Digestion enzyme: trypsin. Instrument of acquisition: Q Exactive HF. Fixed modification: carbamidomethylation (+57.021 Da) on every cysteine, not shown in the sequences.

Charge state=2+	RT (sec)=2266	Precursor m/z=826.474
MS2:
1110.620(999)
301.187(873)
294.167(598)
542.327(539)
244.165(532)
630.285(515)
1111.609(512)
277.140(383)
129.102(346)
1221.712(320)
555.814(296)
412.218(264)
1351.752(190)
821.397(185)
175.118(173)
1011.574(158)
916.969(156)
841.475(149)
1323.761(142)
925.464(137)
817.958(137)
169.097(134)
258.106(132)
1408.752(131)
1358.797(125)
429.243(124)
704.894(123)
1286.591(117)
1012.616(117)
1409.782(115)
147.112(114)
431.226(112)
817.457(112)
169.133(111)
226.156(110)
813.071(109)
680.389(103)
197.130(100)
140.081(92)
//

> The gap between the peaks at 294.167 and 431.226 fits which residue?
The separation is 137.059, consistent with histidine (H) at residue mass 137.059.

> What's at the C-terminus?
It is lysine (K).

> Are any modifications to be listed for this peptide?
No modification to report.

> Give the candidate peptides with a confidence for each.
HRHPIGILADLQGPK - almost certain

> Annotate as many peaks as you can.
147.112  y1+
244.165  y2+
301.187  y3+
429.243  y4+
542.327  y5+
841.475  y8+
1011.574  y10+
1221.712  y12+
294.167  b2+
431.226  b3+
1110.620  b10+
555.814  b10++
1351.752  b12+
704.894  b13++
129.102  y1-H2O+
226.156  y2-H2O+
412.218  y4-NH3+
277.140  b2-NH3+
1323.761  a12+
817.457  parent-H2O++
817.958  parent-NH3++

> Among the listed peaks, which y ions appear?
y1, y2, y3, y4, y5, y8, y10 and y12.

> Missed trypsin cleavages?
1 (after R2).

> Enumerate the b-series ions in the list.
b2, b3, b10, b12 and b13.